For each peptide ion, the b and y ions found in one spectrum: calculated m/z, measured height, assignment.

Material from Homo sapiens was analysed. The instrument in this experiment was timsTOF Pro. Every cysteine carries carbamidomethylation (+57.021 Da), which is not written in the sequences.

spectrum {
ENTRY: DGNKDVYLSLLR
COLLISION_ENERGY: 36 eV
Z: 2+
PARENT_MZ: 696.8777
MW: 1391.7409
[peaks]
(415.194,78) "b4"
(488.319,71) "y4"
(601.403,80) "y5"
(629.289,100) "b6"
(764.466,54) "y6"
(792.352,46) "b7"
(863.535,80) "y7"
(978.562,86) "y8"
(1106.657,30) "y9"
}

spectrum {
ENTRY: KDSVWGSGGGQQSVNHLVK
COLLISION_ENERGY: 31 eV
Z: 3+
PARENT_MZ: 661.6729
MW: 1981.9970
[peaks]
(246.181,68) "y2"
(331.161,30) "b3"
(359.265,13) "y3"
(430.230,43) "b4"
(437.706,5) "b9 2+"
(496.324,52) "y4"
(555.307,56) "y10 2+"
(594.276,42) "b12 2+"
(610.367,33) "y5"
(612.328,64) "y12 2+"
(616.309,39) "b5"
(673.330,19) "b6"
(684.355,31) "y14 2+"
(709.436,57) "y6"
(760.362,68) "b7"
(777.395,41) "y15 2+"
(796.468,100) "y7"
(812.877,54) "b16 2+"
(869.419,59) "b17 2+"
(870.445,46) "y17 2+"
(874.405,21) "b9"
(924.526,31) "y8"
(931.427,36) "b10"
(1052.585,33) "y9"
(1059.485,68) "b11"
(1187.544,62) "b12"
(1223.649,11) "y12"
}

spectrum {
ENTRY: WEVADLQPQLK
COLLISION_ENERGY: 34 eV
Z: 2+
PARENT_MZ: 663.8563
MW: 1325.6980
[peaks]
(260.197,33) "y2"
(316.129,63) "b2"
(388.255,24) "y3"
(415.198,44) "b3"
(485.308,52) "y4"
(486.235,16) "b4"
(601.262,32) "b5"
(613.367,44) "y5"
(714.346,23) "b6"
(726.451,57) "y6"
(841.478,76) "y7"
(842.404,18) "b7"
(912.515,100) "y8"
(1011.583,85) "y9"
(1140.626,34) "y10"
}

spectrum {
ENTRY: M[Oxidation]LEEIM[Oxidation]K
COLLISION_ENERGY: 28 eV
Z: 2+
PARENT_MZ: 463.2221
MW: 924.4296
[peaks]
(294.148,72) "y2"
(390.169,67) "b3"
(407.232,93) "y3"
(519.212,65) "b4"
(536.275,100) "y4"
(632.296,46) "b5"
(665.317,66) "y5"
(778.401,51) "y6"
}

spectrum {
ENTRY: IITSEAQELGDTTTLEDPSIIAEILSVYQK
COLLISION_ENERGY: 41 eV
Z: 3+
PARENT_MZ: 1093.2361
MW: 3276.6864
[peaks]
(328.223,37) "b3"
(438.235,66) "y3"
(544.298,68) "b5"
(624.335,56) "y5"
(730.922,100) "y13 2+"
(850.503,43) "y7"
(872.436,47) "b8"
(979.546,34) "y8"
(985.520,52) "b9"
(1010.546,54) "y18 2+"
(1050.583,63) "y9"
(1157.568,57) "b11"
(1163.667,51) "y10"
(1276.751,38) "y11"
(1460.712,48) "b14"
(1460.836,16) "y13"
}

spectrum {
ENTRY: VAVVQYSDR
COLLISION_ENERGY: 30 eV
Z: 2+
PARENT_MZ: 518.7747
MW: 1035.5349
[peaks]
(270.181,5) "b3"
(290.146,3) "y2"
(369.250,4) "b4"
(377.178,9) "y3"
(497.308,2) "b5"
(540.241,32) "y4"
(660.372,1) "b6"
(668.300,100) "y5"
(767.368,100) "y6"
(862.430,1) "b8"
(866.437,48) "y7"
(937.474,26) "y8"
}

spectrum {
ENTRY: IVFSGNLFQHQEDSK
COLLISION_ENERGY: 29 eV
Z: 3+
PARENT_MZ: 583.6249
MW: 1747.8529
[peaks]
(234.145,37) "y2"
(606.273,47) "y5"
(651.807,66) "y11 2+"
(695.323,58) "y12 2+"
(743.332,25) "y6"
(768.857,100) "y13 2+"
(871.390,35) "y7"
(1006.536,43) "b9"
(1018.459,29) "y8"
(1131.543,5) "y9"
}

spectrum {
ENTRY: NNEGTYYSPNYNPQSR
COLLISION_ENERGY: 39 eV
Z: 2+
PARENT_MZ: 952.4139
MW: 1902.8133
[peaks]
(358.136,31) "b3"
(487.262,91) "y4"
(601.305,53) "y5"
(679.268,85) "b6"
(764.369,7) "y6"
(842.332,84) "b7"
(878.411,48) "y7"
(929.364,26) "b8"
(975.464,49) "y8"
(1062.496,100) "y9"
(1225.560,32) "y10"
(1388.623,49) "y11"
(1417.566,33) "b12"
(1489.671,31) "y12"
(1546.692,18) "y13"
}

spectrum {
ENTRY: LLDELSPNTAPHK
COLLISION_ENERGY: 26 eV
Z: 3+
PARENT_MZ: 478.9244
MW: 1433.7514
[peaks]
(334.180,51) "y6 2+"
(381.224,56) "y3"
(382.706,66) "y7 2+"
(471.245,46) "b4"
(553.309,47) "y5"
(667.352,38) "y6"
(764.405,100) "y7"
(768.414,29) "b7"
(851.437,26) "y8"
(964.521,32) "y9"
(1093.564,29) "y10"
}

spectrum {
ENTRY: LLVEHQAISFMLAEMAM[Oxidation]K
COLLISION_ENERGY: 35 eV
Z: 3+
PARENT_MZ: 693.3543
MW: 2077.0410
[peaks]
(365.185,45) "y3"
(405.198,91) "y7 2+"
(455.286,45) "b4"
(496.226,60) "y4"
(544.253,76) "y9 2+"
(592.345,54) "b5"
(625.268,42) "y5"
(635.337,79) "b11 2+"
(644.311,32) "y11 2+"
(696.305,89) "y6"
(720.404,46) "b6"
(727.397,75) "b13 2+"
(791.441,93) "b7"
(791.919,60) "b14 2+"
(809.390,48) "y7"
(812.388,100) "y14 2+"
(904.525,37) "b8"
(926.444,54) "y16 2+"
(940.430,41) "y8"
(982.986,50) "y17 2+"
(991.557,50) "b9"
(1138.625,44) "b10"
(1174.531,36) "y10"
(1269.666,61) "b11"
(1287.615,15) "y11"
}

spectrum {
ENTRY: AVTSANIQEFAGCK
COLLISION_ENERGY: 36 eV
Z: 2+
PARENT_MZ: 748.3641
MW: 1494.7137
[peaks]
(272.160,64) "b3"
(364.165,42) "y3"
(435.202,36) "y4"
(582.270,75) "y5"
(711.313,100) "y6"
(785.415,38) "b8"
(839.372,49) "y7"
(952.456,52) "y8"
(1066.499,59) "y9"
(1137.536,71) "y10"
(1224.568,44) "y11"
(1325.615,31) "y12"
}

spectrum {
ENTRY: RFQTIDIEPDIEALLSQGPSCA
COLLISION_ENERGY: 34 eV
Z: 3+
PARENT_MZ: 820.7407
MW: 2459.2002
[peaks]
(250.086,28) "y2"
(337.118,24) "y3"
(432.235,32) "b3"
(434.170,17) "y4"
(491.192,39) "y5"
(533.283,17) "b4"
(608.304,32) "b10 2+"
(619.250,11) "y6"
(646.367,25) "b5"
(664.846,19) "b11 2+"
(706.282,33) "y7"
(729.367,25) "b12 2+"
(761.394,64) "b6"
(764.886,33) "b13 2+"
(819.367,100) "y8"
(821.428,19) "b14 2+"
(874.478,20) "b7"
(877.970,6) "b15 2+"
(932.451,15) "y9"
(985.515,10) "b17 2+"
(1003.488,27) "y10"
(1003.521,42) "b8"
(1014.026,21) "b18 2+"
(1062.552,22) "b19 2+"
(1132.530,11) "y11"
(1215.600,12) "b10"
(1457.694,18) "y14"
}

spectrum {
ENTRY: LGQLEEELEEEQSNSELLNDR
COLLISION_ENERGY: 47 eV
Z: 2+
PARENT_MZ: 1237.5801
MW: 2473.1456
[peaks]
(404.189,75) "y3"
(799.383,60) "b7"
(846.432,52) "y7"
(912.467,100) "b8"
(1041.510,54) "b9"
(1047.506,83) "y9"
(1175.565,89) "y10"
(1427.654,62) "b12"
}

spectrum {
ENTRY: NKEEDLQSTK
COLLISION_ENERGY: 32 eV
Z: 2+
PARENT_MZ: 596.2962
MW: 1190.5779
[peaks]
(576.335,95) "y5"
(616.257,98) "b5"
(691.362,100) "y6"
(820.405,90) "y7"
(949.447,91) "y8"
}